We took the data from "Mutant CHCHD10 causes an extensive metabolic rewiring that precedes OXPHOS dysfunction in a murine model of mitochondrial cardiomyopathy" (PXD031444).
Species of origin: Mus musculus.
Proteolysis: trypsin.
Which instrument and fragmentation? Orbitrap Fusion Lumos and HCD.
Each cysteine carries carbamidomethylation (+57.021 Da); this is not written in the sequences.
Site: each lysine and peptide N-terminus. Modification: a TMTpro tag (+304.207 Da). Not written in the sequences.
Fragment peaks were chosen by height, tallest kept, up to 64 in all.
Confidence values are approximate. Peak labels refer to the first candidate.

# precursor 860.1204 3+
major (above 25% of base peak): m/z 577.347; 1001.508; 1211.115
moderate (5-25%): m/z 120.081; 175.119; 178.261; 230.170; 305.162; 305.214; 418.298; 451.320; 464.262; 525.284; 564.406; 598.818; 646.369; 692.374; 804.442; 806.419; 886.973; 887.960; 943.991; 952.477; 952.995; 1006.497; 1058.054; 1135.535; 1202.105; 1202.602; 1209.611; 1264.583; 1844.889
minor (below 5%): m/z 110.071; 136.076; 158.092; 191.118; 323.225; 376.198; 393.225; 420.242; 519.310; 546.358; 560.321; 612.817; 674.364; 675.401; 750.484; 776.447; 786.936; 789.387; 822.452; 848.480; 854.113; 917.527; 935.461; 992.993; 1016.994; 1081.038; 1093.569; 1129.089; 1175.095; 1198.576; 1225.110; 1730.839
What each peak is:
- 175.119: y1 +R
- 393.225: y3 +AF
- 464.262: y4 +A
- 577.347: y5 +L
- 692.374: y6 +N(deam)
- 806.419: y7 +N
- 935.461: y8 +E
- 1006.497: y9 +A
- 1135.535: y10 +E
- 1264.583: y11 +E
- 887.960: y15²⁺
- 952.477: y16²⁺ +E
- 1016.994: y17²⁺ +E
- 1081.038: y18²⁺ +Q
- 418.298: b1 +L
- 546.358: b2 +Q
- 675.401: b3 +E
- 804.442: b4 +E
- 917.527: b5 +I
- 786.936: b10²⁺
- 822.452: b11²⁺ +A
- 886.973: b12²⁺ +E
- 943.991: b13²⁺ +N
- 1001.508: b14²⁺ +N(deam)
- 1058.054: b15²⁺ +L
- 1093.569: b16²⁺ +A
- 1129.089: b17²⁺ +A
- 158.092: y1-NH3
- 305.162: y2-NH3
- 376.198: y3-NH3
- 560.321: y5-NH3
- 789.387: y7-NH3
- 992.993: b14-NH3²⁺
- 776.447: a4
- 854.113: prec-H2O³⁺
- 120.081: F immonium
- 305.214: tag ion
Leading candidate: LQEEIQLREEAENN(deam)LAAFR (99%)
Modifications: deamidation on N14
Molecular formula: C105[13C]7H181N29[15N]2O38
Monoisotopic mass: 2577.3359 Da
Precursor mass error: +1.3 ppm
Matched intensity: 61%
Bonds covered: 16 of 18
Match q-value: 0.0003
Protein: Desmin (Des, P31001)
Protein's organism: Mus musculus
Order not shown by the fragments: Q6-R8